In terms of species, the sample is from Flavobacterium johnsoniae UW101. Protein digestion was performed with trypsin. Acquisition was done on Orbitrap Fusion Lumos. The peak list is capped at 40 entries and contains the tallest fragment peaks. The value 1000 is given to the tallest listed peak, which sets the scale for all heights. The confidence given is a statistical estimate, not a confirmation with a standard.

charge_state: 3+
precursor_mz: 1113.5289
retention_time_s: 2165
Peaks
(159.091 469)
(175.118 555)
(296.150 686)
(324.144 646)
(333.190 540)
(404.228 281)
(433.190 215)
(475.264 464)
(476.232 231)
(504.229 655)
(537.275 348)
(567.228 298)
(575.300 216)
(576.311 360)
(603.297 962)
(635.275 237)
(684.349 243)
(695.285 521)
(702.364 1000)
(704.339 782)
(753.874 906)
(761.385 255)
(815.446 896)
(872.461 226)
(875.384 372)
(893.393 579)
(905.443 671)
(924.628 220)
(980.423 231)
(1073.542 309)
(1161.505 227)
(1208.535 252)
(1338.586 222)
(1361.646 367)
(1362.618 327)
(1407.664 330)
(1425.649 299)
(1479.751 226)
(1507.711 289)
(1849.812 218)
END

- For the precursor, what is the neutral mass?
  Subtract 1.00728 from the m/z and multiply the result by 3: 3337.565 Da.

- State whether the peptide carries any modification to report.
  Yes. Modification entry: oxidation on M24.

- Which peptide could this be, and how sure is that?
  HSAHAVVIGSGGYGNVFFLSTNAM[Oxidation]GSNATAAWK 0.99

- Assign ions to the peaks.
  immonium W at 159.09, y2 at 333.19, y3 at 404.23, b4 at 433.19, y4 at 475.26, a5 at 476.23, b5 at 504.23, b12++ at 537.28, a6 at 575.30, y5 at 576.31, b6 at 603.30, b7-H2O at 684.35, b7 at 702.36, b15++ at 704.34, b16++ at 753.87, y7 at 761.39, b8 at 815.45, b9 at 872.46, y9 at 905.44, b12 at 1073.54, y14-CH4SO at 1361.65, b15 at 1407.66, y14 at 1425.65

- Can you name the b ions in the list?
  b4, b5, b6, b7, b8, b9, b12, b15 and b16.

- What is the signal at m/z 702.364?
  That peak, m/z 702.364, is b7: the first 7 residues (HSAHAVV), charge 1+.

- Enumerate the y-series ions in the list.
  y2, y3, y4, y5, y7, y9 and y14.